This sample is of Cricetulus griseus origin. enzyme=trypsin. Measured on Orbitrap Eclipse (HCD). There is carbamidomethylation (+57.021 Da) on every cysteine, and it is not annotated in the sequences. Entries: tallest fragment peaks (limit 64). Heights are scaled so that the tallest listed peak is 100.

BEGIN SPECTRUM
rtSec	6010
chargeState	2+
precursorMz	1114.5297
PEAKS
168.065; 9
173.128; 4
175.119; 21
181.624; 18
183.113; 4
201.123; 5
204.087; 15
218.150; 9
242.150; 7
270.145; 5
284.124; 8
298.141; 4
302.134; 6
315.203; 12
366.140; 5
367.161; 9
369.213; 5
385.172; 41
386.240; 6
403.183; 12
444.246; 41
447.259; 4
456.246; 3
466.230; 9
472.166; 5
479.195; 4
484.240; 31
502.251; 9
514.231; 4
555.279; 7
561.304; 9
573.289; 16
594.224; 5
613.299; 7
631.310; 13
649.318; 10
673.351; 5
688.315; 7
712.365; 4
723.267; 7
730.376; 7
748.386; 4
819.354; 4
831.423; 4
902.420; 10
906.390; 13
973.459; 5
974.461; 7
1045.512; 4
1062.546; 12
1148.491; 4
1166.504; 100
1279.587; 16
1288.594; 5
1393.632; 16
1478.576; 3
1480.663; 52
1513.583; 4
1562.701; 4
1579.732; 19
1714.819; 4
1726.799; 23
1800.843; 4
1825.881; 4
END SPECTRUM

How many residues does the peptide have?
20 residues long.

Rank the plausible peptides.
DSVTVFVSNLPYSMDEPEAK, 0.99

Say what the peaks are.
- 218.150: y2
- 444.246: y4
- 573.289: y5
- 688.315: y6
- 819.354: y7
- 906.390: y8
- 1166.504: y10
- 1279.587: y11
- 1393.632: y12
- 1480.663: y13
- 1579.732: y14
- 1726.799: y15
- 1825.881: y16
- 302.134: b3
- 403.183: b4
- 502.251: b5
- 649.318: b6
- 748.386: b7
- 1062.546: b10
- 201.123: y2-17
- 555.279: y5-18
- 1148.491: y10-18
- 1562.701: y14-17
- 284.124: b3-18
- 385.172: b4-18
- 484.240: b5-18
- 631.310: b6-18
- 730.376: b7-18
- 1045.512: b10-17
- 298.141: internal PEA
- 447.259: internal VTVF
- 479.195: internal PYSM
- 594.224: internal PYSMD
- 723.267: internal PYSMDE

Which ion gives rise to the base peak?
m/z 1166.504: y10, the last 10 residues (PYSMDEPEAK), charge 1+.